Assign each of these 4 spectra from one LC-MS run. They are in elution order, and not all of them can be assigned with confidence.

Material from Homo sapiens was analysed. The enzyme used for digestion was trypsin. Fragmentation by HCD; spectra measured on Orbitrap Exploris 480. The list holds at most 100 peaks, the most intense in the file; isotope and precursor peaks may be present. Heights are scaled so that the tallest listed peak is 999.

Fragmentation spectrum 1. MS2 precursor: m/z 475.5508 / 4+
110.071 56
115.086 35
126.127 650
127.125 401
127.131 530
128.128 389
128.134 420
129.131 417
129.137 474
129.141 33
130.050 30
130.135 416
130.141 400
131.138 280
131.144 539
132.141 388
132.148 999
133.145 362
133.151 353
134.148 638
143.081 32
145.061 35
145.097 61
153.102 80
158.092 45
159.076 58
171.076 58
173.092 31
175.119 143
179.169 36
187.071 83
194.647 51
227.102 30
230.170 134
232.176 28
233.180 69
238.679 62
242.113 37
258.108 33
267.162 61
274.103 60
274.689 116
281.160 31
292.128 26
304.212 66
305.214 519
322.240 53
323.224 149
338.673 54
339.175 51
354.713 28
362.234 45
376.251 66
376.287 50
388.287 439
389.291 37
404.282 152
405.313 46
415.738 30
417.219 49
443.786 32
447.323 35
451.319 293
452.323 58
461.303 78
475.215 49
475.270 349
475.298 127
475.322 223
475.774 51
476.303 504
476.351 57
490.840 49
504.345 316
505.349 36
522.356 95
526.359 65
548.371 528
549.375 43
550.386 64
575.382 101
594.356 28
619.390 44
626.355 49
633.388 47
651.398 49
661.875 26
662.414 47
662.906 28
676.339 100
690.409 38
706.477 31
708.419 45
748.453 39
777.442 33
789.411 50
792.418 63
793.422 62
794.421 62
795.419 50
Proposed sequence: K(tmtpro)AASGEAK(tmtpro)PK(tmtpro)
Confidence: 95%
Elemental formula: C66[13C]21H150N16[15N]6O23
Calculated monoisotopic mass: 1898.1771 Da
Error: -1.6 ppm
What each peak is: 132.148 reporter ion, 126.127 reporter ion, 134.148 reporter ion, 131.144 reporter ion, 127.131 reporter ion, 548.371 y2, 305.214 intact tag, 129.137 reporter ion, 128.134 reporter ion, 129.131 reporter ion, 130.135 reporter ion, 127.125 reporter ion, 130.141 reporter ion, 128.128 reporter ion, 132.141 reporter ion, 133.145 reporter ion, 133.151 reporter ion, 504.345 b2, 451.319 y1, 131.138 reporter ion, 274.689 y2^2+, 575.382 b3, 526.359 y4^2+, 274.103 int(SGE), 452.323 y1 isotope, 490.840 y3^2+, 662.414 b4, 633.388 int(EAK(tmtpro)), 405.313 a1, 619.390 y6^2+, 549.375 y2 isotope, 690.409 int(GEAK(tmtpro)), 505.349 b2 isotope, 129.141 reporter ion, 258.108 int(GEA), 415.738 b6-H2O^2+, 662.906 y7^2+

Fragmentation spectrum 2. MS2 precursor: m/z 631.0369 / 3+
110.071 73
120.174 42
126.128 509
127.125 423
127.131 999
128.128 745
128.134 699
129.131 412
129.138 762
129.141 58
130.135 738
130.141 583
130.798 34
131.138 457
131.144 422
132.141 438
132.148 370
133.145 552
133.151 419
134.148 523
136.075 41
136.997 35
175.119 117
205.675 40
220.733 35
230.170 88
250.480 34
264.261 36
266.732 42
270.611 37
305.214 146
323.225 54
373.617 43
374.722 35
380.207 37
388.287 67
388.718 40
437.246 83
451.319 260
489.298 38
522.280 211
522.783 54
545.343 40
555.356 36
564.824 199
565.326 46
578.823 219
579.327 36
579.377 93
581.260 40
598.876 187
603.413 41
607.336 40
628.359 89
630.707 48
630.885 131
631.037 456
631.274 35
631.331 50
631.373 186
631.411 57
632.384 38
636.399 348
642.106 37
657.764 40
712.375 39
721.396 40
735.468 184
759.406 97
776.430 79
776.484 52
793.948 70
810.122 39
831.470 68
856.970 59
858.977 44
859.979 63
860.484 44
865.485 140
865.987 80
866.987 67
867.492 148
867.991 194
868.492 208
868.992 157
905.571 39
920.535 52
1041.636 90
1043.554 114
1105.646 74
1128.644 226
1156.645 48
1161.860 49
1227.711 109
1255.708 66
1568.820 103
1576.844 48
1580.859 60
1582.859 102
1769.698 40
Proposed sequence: (tmtpro)-RGNSGPP(ox)GIVGQK(tmtpro)
Confidence: 75%
Competing matches: none of these - 25%
What each peak is: 127.131 reporter ion, 129.138 reporter ion, 128.128 reporter ion, 130.135 reporter ion, 128.134 reporter ion, 130.141 reporter ion, 133.145 reporter ion, 134.148 reporter ion, 126.128 reporter ion, 131.138 reporter ion, 631.037 parent^3+, 132.141 reporter ion, 127.125 reporter ion, 131.144 reporter ion, 133.151 reporter ion, 129.131 reporter ion, 132.148 reporter ion, 636.399 y3, 451.319 y1, 1128.644 a9, 578.823 b9^2+, 522.280 b8^2+, 631.373 parent^3+ isotope, 735.468 y4, 305.214 intact tag, 1043.554 b8, 1227.711 a10, 759.406 b5-NH3, 579.377 y2, 628.359 b10^2+, 437.246 b6^2+, 776.430 b5, 1255.708 b10, 129.141 reporter ion, 522.783 b8^2+ isotope, 1156.645 b9, 388.718 b5^2+, 905.571 y6, 380.207 b5-NH3^2+, 579.327 b9^2+ isotope

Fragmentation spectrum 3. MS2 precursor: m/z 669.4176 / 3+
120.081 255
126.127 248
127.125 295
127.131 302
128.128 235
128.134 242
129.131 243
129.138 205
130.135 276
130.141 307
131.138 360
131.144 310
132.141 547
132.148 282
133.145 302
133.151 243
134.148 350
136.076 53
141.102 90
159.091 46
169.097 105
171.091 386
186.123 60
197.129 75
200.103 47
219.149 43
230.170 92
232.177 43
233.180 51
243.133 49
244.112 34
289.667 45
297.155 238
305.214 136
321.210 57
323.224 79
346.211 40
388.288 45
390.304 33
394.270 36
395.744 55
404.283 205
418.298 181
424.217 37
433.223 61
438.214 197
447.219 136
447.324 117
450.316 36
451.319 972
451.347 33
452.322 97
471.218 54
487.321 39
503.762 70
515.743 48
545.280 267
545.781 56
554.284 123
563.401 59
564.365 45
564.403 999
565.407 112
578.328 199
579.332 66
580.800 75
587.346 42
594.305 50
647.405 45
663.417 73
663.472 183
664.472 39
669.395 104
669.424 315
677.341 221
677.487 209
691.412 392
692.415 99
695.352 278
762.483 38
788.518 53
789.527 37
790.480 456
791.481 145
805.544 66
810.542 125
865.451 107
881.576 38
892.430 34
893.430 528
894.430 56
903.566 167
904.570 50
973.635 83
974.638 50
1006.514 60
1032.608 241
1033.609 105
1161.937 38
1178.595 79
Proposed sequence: (tmtpro)-IC(cam)IVIEPAQLLK(tmtpro) selected as M+1
Confidence: 99%
Elemental formula: C80[13C]14H163N17[15N]4O23S
Calculated monoisotopic mass: 2004.2303 Da
Taxon: Homo sapiens
What each peak is: 564.403 y2, 451.319 y1, 132.141 reporter ion, 790.480 b4, 691.412 b3, 131.138 reporter ion, 134.148 reporter ion, 131.144 reporter ion, 130.141 reporter ion, 127.131 reporter ion, 133.145 reporter ion, 127.125 reporter ion, 132.148 reporter ion, 130.135 reporter ion, 126.127 reporter ion, 129.131 reporter ion, 133.151 reporter ion, 128.134 reporter ion, 1032.608 b6, 297.155 int(PAQ), 128.128 reporter ion, 677.487 y3, 129.138 reporter ion, 578.328 b2, 418.298 b1, 903.566 b5, 791.481 b4 isotope, 305.214 intact tag, 565.407 y2 isotope, 1033.609 b6 isotope, 692.415 b3 isotope, 452.322 y1 isotope, 973.635 y6, 579.332 b2 isotope, 805.544 y4, 788.518 y4-NH3, 904.570 b5 isotope, 974.638 y6 isotope, 487.321 y6^2+, 762.483 a4, 789.527 y4-NH3 isotope, 390.304 a1

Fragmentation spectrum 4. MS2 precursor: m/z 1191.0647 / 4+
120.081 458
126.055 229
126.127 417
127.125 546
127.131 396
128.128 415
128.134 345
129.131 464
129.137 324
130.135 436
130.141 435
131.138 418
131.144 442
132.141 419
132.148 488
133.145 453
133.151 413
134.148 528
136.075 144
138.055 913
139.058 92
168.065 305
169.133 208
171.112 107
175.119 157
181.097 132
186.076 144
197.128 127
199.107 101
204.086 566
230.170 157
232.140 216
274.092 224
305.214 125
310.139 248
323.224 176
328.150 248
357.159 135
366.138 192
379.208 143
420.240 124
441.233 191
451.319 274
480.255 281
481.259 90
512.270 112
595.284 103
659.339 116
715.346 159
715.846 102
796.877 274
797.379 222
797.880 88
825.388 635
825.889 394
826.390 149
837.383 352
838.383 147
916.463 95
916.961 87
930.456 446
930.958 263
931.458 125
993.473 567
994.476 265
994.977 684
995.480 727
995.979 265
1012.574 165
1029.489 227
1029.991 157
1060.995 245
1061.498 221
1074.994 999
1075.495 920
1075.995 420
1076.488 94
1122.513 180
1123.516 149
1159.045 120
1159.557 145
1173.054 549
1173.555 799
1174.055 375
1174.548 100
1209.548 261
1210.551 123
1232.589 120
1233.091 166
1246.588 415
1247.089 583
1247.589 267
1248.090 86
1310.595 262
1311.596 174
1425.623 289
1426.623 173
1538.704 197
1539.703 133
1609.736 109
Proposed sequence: (tmtpro)-DK(tmtpro)C(cam)PC(cam)C(cam)YGPLEC(cam)PVFPTELAFALDTSEGVNQDTFGR selected as M+2
Confidence: 99%
Elemental formula: C195[13C]14H318N48[15N]4O66S4
Calculated monoisotopic mass: 4758.2360 Da
Taxon: Homo sapiens
What each peak is: 1074.994 b12^2+, 1075.495 b12^2+ isotope, 1173.555 b14^2+ isotope, 995.480 b11^2+ isotope, 994.977 b11^2+, 825.388 b8^2+, 1247.089 b15^2+ isotope, 993.473 y9, 1173.054 b14^2+, 127.125 reporter ion, 134.148 reporter ion, 132.148 reporter ion, 129.131 reporter ion, 120.081 imm(F), 133.145 reporter ion, 930.456 b10^2+, 131.144 reporter ion, 130.135 reporter ion, 130.141 reporter ion, 1075.995 b12^2+ 2nd isotope, 132.141 reporter ion, 131.138 reporter ion, 126.127 reporter ion, 128.128 reporter ion, 1246.588 b15^2+, 133.151 reporter ion, 127.131 reporter ion, 825.889 b8^2+ isotope, 1174.055 b14^2+ 2nd isotope, 837.383 y7, 128.134 reporter ion, 129.137 reporter ion, 1425.623 y13, 480.255 y4, 796.877 b7^2+, 1247.589 b15^2+ 2nd isotope, 995.979 b11^2+ 2nd isotope, 994.476 y9 isotope, 930.958 b10^2+ isotope, 1310.595 y12, 1209.548 y11, 310.139 int(PTE-H2O), 328.150 int(PTE), 797.379 b7^2+ isotope, 232.140 y2, 169.133 int(PV-CO), 1538.704 y14, 441.233 int(PTEL), 1122.513 y10, 1311.596 y12 isotope, 1426.623 y13 isotope, 1012.574 b3, 715.346 b6^2+, 175.119 y1, 826.390 b8^2+ 2nd isotope, 1123.516 y10 isotope, 838.383 y7 isotope, 136.075 imm(Y), 379.208 y3, 357.159 int(C(cam)PV), 1539.703 y14 isotope, 181.097 int(PT-H2O), 197.128 int(PV), 931.458 b10^2+ 2nd isotope, 305.214 intact tag, 420.240 b1, 1210.551 y11 isotope, 659.339 int(PTELAF), 512.270 int(PTELA), 1609.736 y15, 171.112 int(PT-CO), 595.284 y5, 715.846 b6^2+ isotope, 199.107 int(PT), 1174.548 b14^2+ 3rd isotope, 1076.488 b12^2+ 3rd isotope, 481.259 y4 isotope, 797.880 b7^2+ 2nd isotope, 1248.090 b15^2+ 3rd isotope